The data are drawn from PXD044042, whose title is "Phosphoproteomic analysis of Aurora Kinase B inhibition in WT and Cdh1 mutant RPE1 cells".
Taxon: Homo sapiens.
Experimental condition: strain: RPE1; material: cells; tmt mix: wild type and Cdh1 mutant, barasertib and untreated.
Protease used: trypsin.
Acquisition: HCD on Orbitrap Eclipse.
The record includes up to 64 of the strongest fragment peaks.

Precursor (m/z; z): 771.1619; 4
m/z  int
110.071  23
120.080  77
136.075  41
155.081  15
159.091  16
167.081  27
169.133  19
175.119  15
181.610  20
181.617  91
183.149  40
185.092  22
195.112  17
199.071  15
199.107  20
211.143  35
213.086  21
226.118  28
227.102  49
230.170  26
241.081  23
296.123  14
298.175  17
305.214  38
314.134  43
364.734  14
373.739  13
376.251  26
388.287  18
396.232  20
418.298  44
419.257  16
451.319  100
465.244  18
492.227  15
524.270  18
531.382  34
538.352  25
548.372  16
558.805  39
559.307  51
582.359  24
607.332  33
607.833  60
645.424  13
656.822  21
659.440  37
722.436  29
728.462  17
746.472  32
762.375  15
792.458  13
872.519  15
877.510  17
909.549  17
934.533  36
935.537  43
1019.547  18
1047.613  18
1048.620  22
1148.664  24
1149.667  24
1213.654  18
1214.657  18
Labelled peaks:
451.319,y1 +K(+304.21)
538.352,y2 +S
722.436,y4 +PS
418.298,b1 +(+304.21)-L
531.382,b2 +L
659.440,b3 +Q
746.472,b4 +S
877.510,b5 +M
934.533,b6 +G
1047.613,b7 +L
1148.664,b8 +T
396.232,y5-H3PO4^2+
1019.547,y7-H3PO4
558.805,y8-H3PO4^2+
1213.654,y9-H3PO4
607.332,y9-H3PO4^2+
728.462,b4-H2O
296.123,int. PES-H2O
298.175,int. SPI
314.134,int. PES
524.270,int. PESPI
305.214,tag ion
559.307,y8-H3PO4^2+ M+1
1048.620,b7 M+1
1149.667,b8 M+1
1214.657,y9-H3PO4 M+1
Top hit: (+304.21)-LLQSMGLTPESPIVPPPMS(+79.97)PSSK(+304.21), high
Formula: C122[13C]14H228N27[15N]4O42PS2
Precursor error: -0.1 ppm
Intensity explained: 44%
Bond coverage: 11 of 22
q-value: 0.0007
Protein match: Isoform 2B of Cytoplasmic dynein 1 intermediate chain 2 (DYNC1I2, Q13409-2)
Location: 63-85
Species: Homo sapiens
Precursor neutral mass: 3080.618 Da
Order not shown by the fragments: P9-S19, P20-S21